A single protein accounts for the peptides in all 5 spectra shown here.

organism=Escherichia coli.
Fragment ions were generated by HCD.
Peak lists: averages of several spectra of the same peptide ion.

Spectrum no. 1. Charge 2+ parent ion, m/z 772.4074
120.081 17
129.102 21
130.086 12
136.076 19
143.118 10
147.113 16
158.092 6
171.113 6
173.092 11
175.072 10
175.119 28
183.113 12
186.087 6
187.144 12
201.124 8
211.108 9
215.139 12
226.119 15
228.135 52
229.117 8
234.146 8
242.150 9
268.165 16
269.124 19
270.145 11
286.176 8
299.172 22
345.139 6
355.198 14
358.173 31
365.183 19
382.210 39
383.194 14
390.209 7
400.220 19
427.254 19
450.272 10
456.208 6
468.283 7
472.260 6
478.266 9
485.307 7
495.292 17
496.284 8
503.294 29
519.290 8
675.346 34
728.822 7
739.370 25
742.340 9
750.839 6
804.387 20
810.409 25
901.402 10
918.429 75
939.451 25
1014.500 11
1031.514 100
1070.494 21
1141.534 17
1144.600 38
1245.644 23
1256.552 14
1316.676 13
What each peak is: 158.092 is y1-NH3 | 173.092 is internal AT | 175.119 is y1 | 186.087 is internal NA | 187.144 is internal TI-CO | 201.124 is internal DI-CO | 211.108 is b2-NH3 | 215.139 is internal TI | 228.135 is b2 | 229.117 is internal DI | 268.165 is internal ATI-H2O | 286.176 is internal ATI | 299.172 is b3 | 382.210 is b4-H2O | 383.194 is b4-NH3 | 390.209 is y3 | 400.220 is b4 | 495.292 is b5-H2O | 503.294 is y4 | 675.346 is y6 | 804.387 is y7 | 901.402 is y8-NH3 | 918.429 is y8 | 1031.514 is y9 | 1144.600 is y10 | 1245.644 is y11 | 1316.676 is y12
ID: LNATIINEGDINTR
Estimated confidence: confident, 99%
Lower-ranked matches: none in contention

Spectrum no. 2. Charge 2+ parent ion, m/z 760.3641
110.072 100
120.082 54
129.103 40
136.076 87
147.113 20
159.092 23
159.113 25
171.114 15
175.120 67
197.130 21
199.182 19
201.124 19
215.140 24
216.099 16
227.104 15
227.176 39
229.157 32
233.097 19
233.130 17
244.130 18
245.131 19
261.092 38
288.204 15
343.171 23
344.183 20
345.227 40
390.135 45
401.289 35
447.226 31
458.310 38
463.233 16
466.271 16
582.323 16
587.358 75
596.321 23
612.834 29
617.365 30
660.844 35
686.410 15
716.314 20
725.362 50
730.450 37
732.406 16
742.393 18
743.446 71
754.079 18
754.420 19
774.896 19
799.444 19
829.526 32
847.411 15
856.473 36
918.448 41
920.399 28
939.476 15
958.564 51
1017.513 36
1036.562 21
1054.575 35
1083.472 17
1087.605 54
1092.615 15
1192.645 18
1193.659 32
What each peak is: 110.072 is H immonium | 129.103 is y1-H2O | 136.076 is Y immonium | 147.113 is y1 | 233.097 is a2 | 261.092 is b2 | 390.135 is b3 | 847.411 is y7 | 918.448 is y8 | 1017.513 is y9
ID: MEEIVANYHANTK
Estimated confidence: confident, 99%
Lower-ranked matches: none in contention

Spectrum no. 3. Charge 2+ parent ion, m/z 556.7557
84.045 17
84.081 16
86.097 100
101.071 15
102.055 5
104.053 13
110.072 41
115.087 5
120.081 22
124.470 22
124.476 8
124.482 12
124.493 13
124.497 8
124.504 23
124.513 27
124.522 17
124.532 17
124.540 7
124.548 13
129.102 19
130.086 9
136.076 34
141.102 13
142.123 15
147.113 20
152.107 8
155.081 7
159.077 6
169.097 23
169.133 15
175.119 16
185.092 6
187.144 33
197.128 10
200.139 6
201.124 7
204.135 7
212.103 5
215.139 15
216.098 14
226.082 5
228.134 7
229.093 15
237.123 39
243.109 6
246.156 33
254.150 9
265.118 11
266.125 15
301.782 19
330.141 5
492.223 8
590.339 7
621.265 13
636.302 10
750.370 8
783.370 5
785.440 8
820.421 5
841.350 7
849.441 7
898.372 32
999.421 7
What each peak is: 84.045 is E-H2O immonium | 86.097 is L/I immonium | 102.055 is E immonium | 104.053 is M immonium | 136.076 is Y immonium | 175.119 is y1 | 187.144 is a2 | 197.128 is b2-H2O | 215.139 is b2 | 216.098 is internal TGG | 246.156 is y2 | 254.150 is b3-H2O | 492.223 is y4 | 841.350 is y7 | 898.372 is y8 | 999.421 is y9
ID: LTGGYEMDAR
Estimated confidence: confident, 99%
Lower-ranked matches: none in contention

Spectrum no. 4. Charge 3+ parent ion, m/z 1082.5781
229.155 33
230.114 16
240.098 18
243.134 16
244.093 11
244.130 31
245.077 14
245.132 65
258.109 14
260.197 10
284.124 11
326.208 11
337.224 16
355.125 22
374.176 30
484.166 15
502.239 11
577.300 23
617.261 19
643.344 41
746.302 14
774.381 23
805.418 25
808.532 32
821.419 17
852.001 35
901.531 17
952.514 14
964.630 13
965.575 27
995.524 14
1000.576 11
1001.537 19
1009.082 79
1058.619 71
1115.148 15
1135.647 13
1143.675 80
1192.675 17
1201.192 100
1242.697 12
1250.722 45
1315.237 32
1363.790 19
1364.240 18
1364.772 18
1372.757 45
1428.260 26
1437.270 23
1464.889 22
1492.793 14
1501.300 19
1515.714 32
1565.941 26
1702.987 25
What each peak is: 230.114 is internal EQ-CO | 240.098 is internal EQ-H2O | 243.134 is internal LE | 244.093 is internal QD | 244.130 is internal VSG | 245.077 is internal DE | 245.132 is b2 | 258.109 is internal EQ | 260.197 is y2 | 374.176 is b3 | 502.239 is b4 | 617.261 is b5 | 746.302 is b6 | 808.532 is y7 | 852.001 is y15++ | 901.531 is y16++ | 964.630 is y8 | 965.575 is y18++ | 1000.576 is y19-NH3++ | 1009.082 is y19++ | 1058.619 is y20++ | 1115.148 is y21++ | 1143.675 is y22++ | 1192.675 is y23-NH3++ | 1201.192 is y23++ | 1250.722 is y24++ | 1315.237 is y25++ | 1372.757 is y26++ | 1464.889 is y13 | 1492.793 is y28-NH3++ | 1501.300 is y28++ | 1565.941 is y14 | 1702.987 is y15
ID: MLEQDEVDGLVSGAVHTTANTIRPPLQLIK
Estimated confidence: confident, 99%
Lower-ranked matches: none in contention

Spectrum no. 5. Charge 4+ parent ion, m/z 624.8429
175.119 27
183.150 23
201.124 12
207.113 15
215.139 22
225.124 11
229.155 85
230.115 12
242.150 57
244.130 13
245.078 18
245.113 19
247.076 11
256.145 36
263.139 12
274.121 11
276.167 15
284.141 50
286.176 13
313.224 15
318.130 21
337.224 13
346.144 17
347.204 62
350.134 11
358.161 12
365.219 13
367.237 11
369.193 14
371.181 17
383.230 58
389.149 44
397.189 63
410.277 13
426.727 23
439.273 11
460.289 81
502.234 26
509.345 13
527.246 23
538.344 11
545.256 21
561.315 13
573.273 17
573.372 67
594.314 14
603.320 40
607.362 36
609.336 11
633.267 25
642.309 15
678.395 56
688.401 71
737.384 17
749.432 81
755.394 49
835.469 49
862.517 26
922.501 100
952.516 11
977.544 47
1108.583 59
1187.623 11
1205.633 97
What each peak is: 175.119 is y1 | 225.124 is b2-NH3 | 242.150 is b2 | 256.145 is internal PW-CO | 274.121 is internal WS | 276.167 is y2 | 284.141 is internal PW | 286.176 is internal IAT | 347.204 is y3 | 350.134 is internal SFD | 367.237 is internal PVLG | 460.289 is y4 | 527.246 is b5-H2O | 545.256 is b5 | 573.372 is y5 | 594.314 is y10-H2O++ | 603.320 is y10++ | 633.267 is internal PWSFD | 642.309 is b6 | 688.401 is y6 | 737.384 is b7-H2O | 755.394 is b7 | 835.469 is y7 | 922.501 is y8 | 1108.583 is y9 | 1187.623 is y10-H2O | 1205.633 is y10
ID: LQESSPLPVLGAVPWSFDLIATR
Estimated confidence: confident, 99%
Lower-ranked matches: none in contention

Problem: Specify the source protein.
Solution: Phosphate acetyltransferase (pta, P0A9M8).

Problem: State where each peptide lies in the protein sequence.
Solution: MEEIVANYHANTK (88-100), LQESSPLPVLGAVPWSFDLIATR (209-231), LNATIINEGDINTR (239-252), LTGGYEMDAR (305-314), MLEQDEVDGLVSGAVHTTANTIRPPLQLIK (500-529).

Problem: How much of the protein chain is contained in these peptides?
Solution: The sequence coverage is 90 of 714 residues, equal to 13%.